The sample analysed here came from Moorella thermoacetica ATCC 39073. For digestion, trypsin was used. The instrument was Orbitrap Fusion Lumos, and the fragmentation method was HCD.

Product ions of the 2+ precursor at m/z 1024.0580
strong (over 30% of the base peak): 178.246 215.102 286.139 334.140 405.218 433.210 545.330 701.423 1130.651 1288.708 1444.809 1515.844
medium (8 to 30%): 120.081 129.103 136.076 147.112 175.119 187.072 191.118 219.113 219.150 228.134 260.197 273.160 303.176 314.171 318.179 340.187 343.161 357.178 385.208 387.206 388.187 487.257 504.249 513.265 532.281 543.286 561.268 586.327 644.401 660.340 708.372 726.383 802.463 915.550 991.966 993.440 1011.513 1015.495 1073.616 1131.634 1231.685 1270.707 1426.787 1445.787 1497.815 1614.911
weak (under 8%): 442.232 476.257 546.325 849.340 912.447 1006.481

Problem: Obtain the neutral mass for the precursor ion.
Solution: Multiplying (m/z − 1.00728) by 2 gives a neutral mass of 2046.101 Da.

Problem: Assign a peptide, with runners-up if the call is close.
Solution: VDAFVAGVGTGGTLTGVGEVLK
Confidence: 99%

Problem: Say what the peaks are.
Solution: 147.112 (y1) | 260.197 (y2) | 545.330 (y5) | 644.401 (y6) | 701.423 (y7) | 802.463 (y8) | 915.550 (y9) | 1073.616 (y11) | 1130.651 (y12) | 1231.685 (y13) | 1288.708 (y14) | 1444.809 (y16) | 1515.844 (y17) | 1614.911 (y18) | 215.102 (b2) | 286.139 (b3) | 433.210 (b4) | 532.281 (b5) | 660.340 (b7) | 129.103 (y1-H2O) | 1270.707 (y14-H2O) | 1426.787 (y16-H2O) | 1497.815 (y17-H2O) | 187.072 (DA internal) | 191.118 (AF-CO internal) | 219.113 (AF internal) | 228.134 (VAG internal) | 318.179 (AFV internal) | 334.140 (DAF internal) | 343.161 (GVGE internal) | 385.208 (VGEV internal) | 120.081 (imm(F))

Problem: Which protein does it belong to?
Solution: Cysteine synthase (Moth_1706, Q2RHT1), residues 169 to 190; it is shared, with other genes numbering 1.

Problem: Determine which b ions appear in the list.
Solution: b2, b3, b4, b5 and b7.